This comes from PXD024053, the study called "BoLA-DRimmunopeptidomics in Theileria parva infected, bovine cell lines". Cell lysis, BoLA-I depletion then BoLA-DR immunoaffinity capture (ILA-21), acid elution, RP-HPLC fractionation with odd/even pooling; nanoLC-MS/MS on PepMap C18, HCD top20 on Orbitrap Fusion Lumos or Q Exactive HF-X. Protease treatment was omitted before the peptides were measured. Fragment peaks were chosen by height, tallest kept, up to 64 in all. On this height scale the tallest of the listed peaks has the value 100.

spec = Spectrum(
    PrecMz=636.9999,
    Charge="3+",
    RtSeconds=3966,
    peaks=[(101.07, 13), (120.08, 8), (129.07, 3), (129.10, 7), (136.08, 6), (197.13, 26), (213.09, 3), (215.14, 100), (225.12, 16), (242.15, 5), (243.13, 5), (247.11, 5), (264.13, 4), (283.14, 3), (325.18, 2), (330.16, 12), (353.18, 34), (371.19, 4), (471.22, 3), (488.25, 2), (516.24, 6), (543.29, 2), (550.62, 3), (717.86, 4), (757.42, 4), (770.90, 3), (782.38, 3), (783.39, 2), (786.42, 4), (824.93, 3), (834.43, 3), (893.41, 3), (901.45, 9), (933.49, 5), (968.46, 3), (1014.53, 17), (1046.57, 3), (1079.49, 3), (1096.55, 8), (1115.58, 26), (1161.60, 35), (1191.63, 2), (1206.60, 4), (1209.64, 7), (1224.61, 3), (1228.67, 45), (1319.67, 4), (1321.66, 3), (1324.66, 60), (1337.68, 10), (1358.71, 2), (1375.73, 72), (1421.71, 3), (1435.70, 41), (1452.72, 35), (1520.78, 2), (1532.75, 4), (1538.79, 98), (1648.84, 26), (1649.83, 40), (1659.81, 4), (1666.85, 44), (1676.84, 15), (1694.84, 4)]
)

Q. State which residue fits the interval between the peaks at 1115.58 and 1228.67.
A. The gap is 113.09, which matches leucine or isoleucine (L/I), residue mass 113.08.

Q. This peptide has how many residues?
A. Length: 15 residues.

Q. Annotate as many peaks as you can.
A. 215.14 y2 +PV; 330.16 y3 +D; 757.42 y6 +WKL; 1115.58 y9 +SRD; 1228.67 y10 +I; 1375.73 y11 +F; 1538.79 y12 +Y; 1666.85 y13 +Q; 243.13 b2 +EL; 371.19 b3 +Q; 1694.84 b13; 197.13 y2-H2O; 1358.71 y11-NH3; 1520.78 y12-H2O; 1648.84 y13-H2O; 1649.83 y13-NH3; 824.93 y13-H2O++; 225.12 b2-H2O; 353.18 b3-H2O; 516.24 b4-H2O; 1676.84 b13-H2O; 213.09 int DP; 242.15 int LQ; 543.29 int DWKL; 101.07 Q immonium; 120.08 F immonium; 136.08 Y immonium

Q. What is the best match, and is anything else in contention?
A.
1. ELQYFISRDWKLDPV - 99%

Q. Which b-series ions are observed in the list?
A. b2, b3 and b13.

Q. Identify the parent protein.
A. Golgi apparatus protein 1 (GLG1, A0AAA9SE43), residues 582 to 596.

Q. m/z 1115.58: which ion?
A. That's y9 at m/z 1115.58, in other words the last 9 residues (SRDWKLDPV), charge 1+.